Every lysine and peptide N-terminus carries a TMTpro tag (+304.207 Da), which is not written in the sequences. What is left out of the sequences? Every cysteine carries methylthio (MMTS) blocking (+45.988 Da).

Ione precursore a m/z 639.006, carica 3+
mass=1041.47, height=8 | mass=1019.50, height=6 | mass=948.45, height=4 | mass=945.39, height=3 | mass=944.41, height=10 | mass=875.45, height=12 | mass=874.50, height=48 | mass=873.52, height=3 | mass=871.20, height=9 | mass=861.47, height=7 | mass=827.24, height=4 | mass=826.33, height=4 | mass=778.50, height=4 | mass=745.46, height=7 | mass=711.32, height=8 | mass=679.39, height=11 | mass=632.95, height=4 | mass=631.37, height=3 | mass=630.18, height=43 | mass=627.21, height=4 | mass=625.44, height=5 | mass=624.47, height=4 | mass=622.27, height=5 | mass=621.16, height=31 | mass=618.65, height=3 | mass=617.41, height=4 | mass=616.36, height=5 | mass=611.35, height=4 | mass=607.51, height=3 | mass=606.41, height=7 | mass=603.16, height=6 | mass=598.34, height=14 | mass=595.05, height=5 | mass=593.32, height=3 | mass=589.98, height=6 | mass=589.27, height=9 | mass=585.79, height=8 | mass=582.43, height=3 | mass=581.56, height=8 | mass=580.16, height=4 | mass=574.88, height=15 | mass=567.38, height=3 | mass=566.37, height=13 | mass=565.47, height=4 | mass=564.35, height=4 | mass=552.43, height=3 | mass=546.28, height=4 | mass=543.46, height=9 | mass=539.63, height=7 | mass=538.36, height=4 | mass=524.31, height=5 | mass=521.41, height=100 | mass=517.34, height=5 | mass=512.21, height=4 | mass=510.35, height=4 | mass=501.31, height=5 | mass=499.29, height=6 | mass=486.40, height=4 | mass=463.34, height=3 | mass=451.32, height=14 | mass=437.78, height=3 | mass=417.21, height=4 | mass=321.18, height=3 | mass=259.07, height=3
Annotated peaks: 521.41 (y9^2), 874.50 (b5), 875.45 (b5 isotope), 944.41 (y8), 871.20 (b13^2), 589.27 (y5), 1041.47 (y9), 585.79 (y10^2), 745.46 (b4), 499.29 (b2-18), 517.34 (b2), 945.39 (y8 isotope)
Candidate: VLLDEPPEEEDGLR (90%)
Modified residues: only the fixed ones
Elemental formula: C77[13C]7H136N18[15N]2O30
Share of listed intensity explained: 40%
Protein: Testis development-related protein (TDRP, Q86YL5)
Position in protein: 9-22
Taxon: Homo sapiens
Order taken from the database: V1-L2, L3-D4, P7-E9, E10-L13

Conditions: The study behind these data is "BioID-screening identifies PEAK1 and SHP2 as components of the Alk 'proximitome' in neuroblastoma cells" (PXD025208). Sample: Homo sapiens. Conditions of this sample: strain: neuroblastoma cell line expressing inducible ALK-BirA*; material: cells; extract: streptavidin pull-down of biotinylated proteins. Protease: trypsin. Instrument: Orbitrap Fusion Lumos, CID. Low-resolution MS/MS; allow 0.5 m/z on fragment masses.